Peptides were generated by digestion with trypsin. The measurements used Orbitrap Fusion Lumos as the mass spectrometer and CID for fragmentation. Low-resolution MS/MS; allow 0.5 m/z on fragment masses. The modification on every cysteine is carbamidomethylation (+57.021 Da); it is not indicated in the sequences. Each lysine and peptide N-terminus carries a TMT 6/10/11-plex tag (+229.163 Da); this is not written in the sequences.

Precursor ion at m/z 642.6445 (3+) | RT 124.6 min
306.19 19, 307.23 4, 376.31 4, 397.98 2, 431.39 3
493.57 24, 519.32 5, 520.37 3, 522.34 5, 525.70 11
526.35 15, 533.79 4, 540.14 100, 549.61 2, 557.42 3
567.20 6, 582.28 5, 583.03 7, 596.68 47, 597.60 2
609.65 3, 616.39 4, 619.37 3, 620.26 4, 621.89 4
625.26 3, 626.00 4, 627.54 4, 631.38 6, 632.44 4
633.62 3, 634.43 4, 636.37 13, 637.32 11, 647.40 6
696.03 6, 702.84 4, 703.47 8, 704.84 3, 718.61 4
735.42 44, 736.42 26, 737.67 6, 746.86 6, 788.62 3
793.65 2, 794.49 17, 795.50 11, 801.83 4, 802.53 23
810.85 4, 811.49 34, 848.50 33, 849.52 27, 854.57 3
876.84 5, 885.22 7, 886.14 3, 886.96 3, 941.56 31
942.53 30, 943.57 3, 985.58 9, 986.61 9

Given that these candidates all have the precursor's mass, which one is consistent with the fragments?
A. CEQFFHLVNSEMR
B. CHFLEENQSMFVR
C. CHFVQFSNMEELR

Candidate A. A count of matched b and y ions gives 19 for A, 1 for B and 2 for C.

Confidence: 99%
Explained peaks:
y2+	306.19
y8++	493.57
b2+	519.32
y4+	522.34
b6++	540.14
b7++	596.68
y5+	636.37
b3+	647.40
y6+	735.42
y6+ 13C	736.42
b4+	794.49
y7+	848.50
b5+	941.56
y8+	985.58